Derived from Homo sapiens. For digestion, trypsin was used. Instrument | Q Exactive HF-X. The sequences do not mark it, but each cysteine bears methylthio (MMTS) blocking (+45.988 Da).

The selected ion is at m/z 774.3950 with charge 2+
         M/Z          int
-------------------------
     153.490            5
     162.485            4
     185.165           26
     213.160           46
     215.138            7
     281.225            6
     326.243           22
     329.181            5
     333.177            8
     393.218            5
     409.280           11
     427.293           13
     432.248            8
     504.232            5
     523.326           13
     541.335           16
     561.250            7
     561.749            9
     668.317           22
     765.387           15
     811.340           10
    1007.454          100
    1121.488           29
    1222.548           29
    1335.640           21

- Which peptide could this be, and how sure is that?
  IVLTNPVCTEVGEK
Match confidence: 99%

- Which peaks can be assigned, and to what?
    333.177 y3
  432.248 y4
  811.340 y7
  1007.454 y9
  504.232 y9++
  1121.488 y10
  561.250 y10++
  1222.548 y11
  1335.640 y12
  668.317 y12++
  213.160 b2
  326.243 b3
  427.293 b4
  541.335 b5
  409.280 b4-H2O
  523.326 b5-H2O
  185.165 a2
  765.387 parent-H2O++
  215.138 internal LT
  329.181 internal LTN
  561.749 y10++ isotope